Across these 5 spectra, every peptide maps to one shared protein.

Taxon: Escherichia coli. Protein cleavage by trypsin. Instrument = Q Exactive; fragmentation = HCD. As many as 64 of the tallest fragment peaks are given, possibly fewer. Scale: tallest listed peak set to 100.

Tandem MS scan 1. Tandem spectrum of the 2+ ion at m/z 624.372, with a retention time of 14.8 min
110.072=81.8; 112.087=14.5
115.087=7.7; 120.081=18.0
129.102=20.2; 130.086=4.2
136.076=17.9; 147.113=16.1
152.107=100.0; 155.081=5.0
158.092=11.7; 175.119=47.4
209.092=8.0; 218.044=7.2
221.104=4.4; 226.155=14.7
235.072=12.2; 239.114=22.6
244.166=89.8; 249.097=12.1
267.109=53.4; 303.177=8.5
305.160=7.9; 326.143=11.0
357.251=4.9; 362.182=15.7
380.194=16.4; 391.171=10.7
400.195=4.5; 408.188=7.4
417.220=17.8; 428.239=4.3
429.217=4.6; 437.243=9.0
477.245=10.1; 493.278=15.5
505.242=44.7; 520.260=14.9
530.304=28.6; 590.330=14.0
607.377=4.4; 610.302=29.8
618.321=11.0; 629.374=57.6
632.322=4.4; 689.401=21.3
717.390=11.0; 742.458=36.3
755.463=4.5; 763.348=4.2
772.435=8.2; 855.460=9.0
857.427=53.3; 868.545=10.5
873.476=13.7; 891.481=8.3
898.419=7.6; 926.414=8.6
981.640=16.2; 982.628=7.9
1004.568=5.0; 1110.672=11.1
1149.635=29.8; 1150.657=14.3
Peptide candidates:
  HEIIK(cr)TTLPK | 99%
Labelled peaks:
y_2	244.17
imm(H)	110.07
b_2	267.11
a_2	239.11
b_5	689.40
y_1-H2O	129.10
b_3	380.19
y_8	981.64
y_1	147.11
b_3-H2O	362.18
b_4	493.28
y_2-H2O	226.16
b_7-H2O	873.48
b_2-H2O	249.10
y_9	1110.67
y_7	868.55
b_7-H2O++	437.24
b_7	891.48
b_6-H2O	772.44
b_8	1004.57
y_3	357.25
y_6	755.46
y_1-NH3	130.09

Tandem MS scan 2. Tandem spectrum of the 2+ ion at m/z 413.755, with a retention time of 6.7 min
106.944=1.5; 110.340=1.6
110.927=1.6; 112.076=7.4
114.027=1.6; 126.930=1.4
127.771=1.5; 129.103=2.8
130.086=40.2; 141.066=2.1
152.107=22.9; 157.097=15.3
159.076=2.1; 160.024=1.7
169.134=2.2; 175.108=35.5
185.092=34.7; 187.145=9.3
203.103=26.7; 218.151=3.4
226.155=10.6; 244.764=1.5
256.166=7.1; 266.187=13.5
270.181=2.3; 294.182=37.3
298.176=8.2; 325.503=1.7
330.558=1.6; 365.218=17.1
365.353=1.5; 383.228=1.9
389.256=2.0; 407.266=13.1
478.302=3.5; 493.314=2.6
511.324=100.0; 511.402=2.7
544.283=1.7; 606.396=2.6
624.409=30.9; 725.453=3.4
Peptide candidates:
  TTLPK(cr)AK | 98%
Labelled peaks:
y_4	511.32
y_1-NH3	130.09
int PK(cr)	294.18
a_2	175.11
b_2-H2O	185.09
y_5	624.41
b_2	203.10
int PK(cr)A	365.22
int PK(cr)-CO	266.19
int LPK(cr)	407.27
b_3-H2O	298.18
y_4++	256.17
int LPK(cr)A	478.30
y_6	725.45
y_2	218.15
y_1-H2O	129.10
y_4-H2O	493.31

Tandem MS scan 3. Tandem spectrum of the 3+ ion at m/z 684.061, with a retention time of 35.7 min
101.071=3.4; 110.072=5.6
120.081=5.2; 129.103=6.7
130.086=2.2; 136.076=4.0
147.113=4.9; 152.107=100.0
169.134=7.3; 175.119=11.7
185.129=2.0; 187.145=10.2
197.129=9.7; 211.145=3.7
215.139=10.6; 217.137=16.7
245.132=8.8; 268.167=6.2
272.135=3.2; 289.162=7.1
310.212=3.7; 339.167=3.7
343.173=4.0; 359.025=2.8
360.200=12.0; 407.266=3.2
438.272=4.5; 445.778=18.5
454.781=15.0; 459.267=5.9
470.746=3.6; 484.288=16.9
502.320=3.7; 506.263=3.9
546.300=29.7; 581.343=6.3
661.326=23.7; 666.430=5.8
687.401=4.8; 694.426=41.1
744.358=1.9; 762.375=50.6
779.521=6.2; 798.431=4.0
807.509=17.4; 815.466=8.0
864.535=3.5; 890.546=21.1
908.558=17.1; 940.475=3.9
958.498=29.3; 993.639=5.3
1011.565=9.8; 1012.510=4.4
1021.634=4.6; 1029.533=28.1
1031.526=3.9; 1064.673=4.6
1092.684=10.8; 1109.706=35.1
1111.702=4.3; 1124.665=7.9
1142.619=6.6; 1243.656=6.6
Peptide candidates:
  RVVEPLITLAK(cr)TDSVANR | 99%
Labelled peaks:
y_7	762.38
b_6	694.43
y_5	546.30
y_8	958.50
y_9	1029.53
y_6	661.33
b_8-H2O	890.55
b_8-H2O++	445.78
b_7	807.51
b_8	908.56
b_4	484.29
b_8++	454.78
y_3	360.20
y_1	175.12
b_10	1092.68
int IT	215.14
int IT-CO	187.15
int IT-H2O	197.13
y_2	289.16
y_10	1142.62
y_11	1243.66
b_5	581.34
int AK(cr)	268.17
y_4	459.27
a_6	666.43
b_2-NH3++	120.08
b_9	1021.63
y_9-NH3	1012.51
y_3-NH3	343.17
y_9-H2O++	506.26
b_9-H2O++	502.32
int PL	211.15
y_8-H2O++	470.75
y_2-NH3	272.14
int LA	185.13
y_7-H2O	744.36

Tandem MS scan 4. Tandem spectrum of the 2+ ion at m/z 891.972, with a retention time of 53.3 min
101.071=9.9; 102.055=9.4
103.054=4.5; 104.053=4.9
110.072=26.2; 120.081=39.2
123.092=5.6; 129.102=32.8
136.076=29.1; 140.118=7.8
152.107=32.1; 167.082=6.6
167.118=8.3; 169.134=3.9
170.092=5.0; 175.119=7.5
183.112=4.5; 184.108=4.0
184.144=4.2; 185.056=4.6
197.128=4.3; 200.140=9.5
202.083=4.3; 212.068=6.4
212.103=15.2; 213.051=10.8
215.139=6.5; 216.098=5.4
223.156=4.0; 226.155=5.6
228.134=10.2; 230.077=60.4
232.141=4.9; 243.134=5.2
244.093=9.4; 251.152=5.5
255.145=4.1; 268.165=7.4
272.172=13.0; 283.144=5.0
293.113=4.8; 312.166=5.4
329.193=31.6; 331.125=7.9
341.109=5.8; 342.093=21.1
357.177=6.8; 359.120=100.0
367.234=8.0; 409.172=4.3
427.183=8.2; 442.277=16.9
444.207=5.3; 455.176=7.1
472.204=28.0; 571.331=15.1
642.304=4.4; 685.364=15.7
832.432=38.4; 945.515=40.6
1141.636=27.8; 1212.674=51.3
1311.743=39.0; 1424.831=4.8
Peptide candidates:
  DNEIVAK(cr)LFNELGPR | 99%
Labelled peaks:
b_3	359.12
b_2	230.08
y_10	1212.67
y_8	945.52
imm(F)	120.08
y_11	1311.74
y_7	832.43
y_3	329.19
b_4	472.20
y_9	1141.64
b_3-NH3	342.09
y_4	442.28
y_6	685.36
y_2	272.17
b_2-NH3	213.05
imm(E)	102.06
int NE	244.09
int VAK(cr)	367.23
a_3	331.13
y_1	175.12
int AK(cr)	268.17
b_4-NH3	455.18
int NEI	357.18
int EI-CO	215.14
b_2-H2O	212.07
b_3-H2O	341.11
int NE-CO	216.10
y_3-NH3	312.17
a_4	444.21
int EI	243.13
y_12	1424.83
b_6	642.30
a_2	202.08
y_2-NH3	255.15

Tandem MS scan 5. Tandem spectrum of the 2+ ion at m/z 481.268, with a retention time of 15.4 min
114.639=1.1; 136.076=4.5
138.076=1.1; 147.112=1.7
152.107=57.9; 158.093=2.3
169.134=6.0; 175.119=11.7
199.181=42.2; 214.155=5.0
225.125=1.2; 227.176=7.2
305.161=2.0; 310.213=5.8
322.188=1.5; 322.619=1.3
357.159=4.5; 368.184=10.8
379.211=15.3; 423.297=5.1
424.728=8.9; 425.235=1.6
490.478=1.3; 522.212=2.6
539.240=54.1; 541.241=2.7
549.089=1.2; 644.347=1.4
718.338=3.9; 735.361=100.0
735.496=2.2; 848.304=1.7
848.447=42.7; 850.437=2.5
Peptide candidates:
  ILK(cr)C(cam)GFR | 99%
Labelled peaks:
y_5	735.36
y_4	539.24
y_6	848.45
a_2	199.18
y_3	379.21
y_1	175.12
y_5++	368.18
y_6++	424.73
b_2	227.18
int LK(cr)	310.21
b_3	423.30
int K(cr)C(cam)	357.16
y_5-NH3	718.34
y_4-NH3	522.21
y_1-NH3	158.09
y_2-NH3	305.16
y_2	322.19

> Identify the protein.
Large ribosomal subunit protein bL17 (rplQ, P0AG46).

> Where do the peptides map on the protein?
HEIIKTTLPK (31-40), TTLPKAK (36-42), RVVEPLITLAKTDSVANR (46-63), DNEIVAKLFNELGPR (72-86), ILKCGFR (97-103).

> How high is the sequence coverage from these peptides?
The covered part amounts to 52 of 127 residues (41%).